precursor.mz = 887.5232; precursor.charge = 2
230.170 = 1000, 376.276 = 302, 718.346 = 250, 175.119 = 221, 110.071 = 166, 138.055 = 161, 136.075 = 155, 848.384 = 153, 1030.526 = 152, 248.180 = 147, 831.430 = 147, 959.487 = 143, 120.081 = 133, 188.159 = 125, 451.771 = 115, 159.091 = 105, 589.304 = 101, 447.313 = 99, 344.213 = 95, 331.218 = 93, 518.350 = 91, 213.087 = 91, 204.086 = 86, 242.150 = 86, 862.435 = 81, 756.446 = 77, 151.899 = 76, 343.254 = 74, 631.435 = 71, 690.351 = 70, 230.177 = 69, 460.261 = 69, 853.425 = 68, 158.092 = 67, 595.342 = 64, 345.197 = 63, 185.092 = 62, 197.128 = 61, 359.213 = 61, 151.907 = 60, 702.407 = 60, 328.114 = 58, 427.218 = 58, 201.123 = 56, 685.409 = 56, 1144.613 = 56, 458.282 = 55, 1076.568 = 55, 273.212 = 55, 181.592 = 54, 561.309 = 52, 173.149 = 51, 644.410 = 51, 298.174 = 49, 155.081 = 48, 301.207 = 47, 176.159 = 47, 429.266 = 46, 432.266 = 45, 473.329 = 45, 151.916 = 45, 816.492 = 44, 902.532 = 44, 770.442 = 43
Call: (+229.16)-TEEELQAILAAK(+229.16) [firm]
Mods: a TMT 6/10/11-plex tag on the N-terminus and a TMT 6/10/11-plex tag on K12
Monoisotopic mass: 1773.0290 Da
Mass error: +1.6 ppm
Share of listed intensity explained: 41%
Cleavages seen: 11 of 11
Ion assignments: 230.170 tag ion, 376.276 y1, 718.346 b4, 1030.526 b7, 831.430 b5, 959.487 b6, 589.304 b3, 447.313 y2, 331.218 b1, 518.350 y3, 631.435 y4, 690.351 a4, 460.261 b2, 561.309 a3, 432.266 a2

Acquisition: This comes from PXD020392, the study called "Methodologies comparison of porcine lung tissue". Sample: Sus scrofa domesticus. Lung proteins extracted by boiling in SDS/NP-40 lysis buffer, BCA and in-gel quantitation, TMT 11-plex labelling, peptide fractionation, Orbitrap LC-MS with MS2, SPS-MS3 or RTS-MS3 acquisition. Conditions of this sample: material: lung tissue; tmt mix: control and hydrogen sulfide inhalation lung samples; fraction: fraction 4. The sample was digested using trypsin. Mass spectrometer: Orbitrap Fusion Lumos. Fragmentation method: HCD.